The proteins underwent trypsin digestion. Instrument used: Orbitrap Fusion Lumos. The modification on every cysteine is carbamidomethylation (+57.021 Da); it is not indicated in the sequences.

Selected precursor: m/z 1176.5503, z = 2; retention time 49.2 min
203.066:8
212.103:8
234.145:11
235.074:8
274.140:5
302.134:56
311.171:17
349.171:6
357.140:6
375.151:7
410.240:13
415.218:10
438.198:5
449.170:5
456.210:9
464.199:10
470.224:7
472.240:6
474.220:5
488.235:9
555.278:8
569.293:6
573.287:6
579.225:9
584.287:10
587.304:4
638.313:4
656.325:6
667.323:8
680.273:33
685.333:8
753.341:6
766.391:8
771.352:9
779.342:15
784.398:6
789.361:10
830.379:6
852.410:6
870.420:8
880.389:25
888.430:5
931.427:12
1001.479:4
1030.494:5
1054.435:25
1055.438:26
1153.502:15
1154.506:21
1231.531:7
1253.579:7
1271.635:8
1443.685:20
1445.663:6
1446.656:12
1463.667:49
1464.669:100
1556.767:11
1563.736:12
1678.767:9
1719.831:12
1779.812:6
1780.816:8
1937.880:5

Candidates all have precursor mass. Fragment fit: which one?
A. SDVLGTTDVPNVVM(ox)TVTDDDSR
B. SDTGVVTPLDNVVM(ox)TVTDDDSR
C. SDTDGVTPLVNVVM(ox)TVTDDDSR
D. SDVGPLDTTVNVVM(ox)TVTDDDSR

A - SDVLGTTDVPNVVM(ox)TVTDDDSR.

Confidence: 99%
Annotation: 203.066 = b2 | 212.103 = int. PN | 274.140 = a3 | 302.134 = b3 | 311.171 = int. VPN | 375.151 = int. GTTD | 410.240 = int. VPNV | 415.218 = b4 | 472.240 = b5 | 555.278 = b6-H2O | 573.287 = b6 | 656.325 = b7-H2O | 771.352 = b8-H2O | 789.361 = b8 | 870.420 = b9-H2O | 888.430 = b9 | 1055.438 = y9 | 1154.506 = y10 | 1253.579 = y11 | 1446.656 = y13-H2O | 1464.669 = y13 | 1563.736 = y14 | 1678.767 = y15 | 1779.812 = y16 | 1780.816 = y16 13C | 1937.880 = y18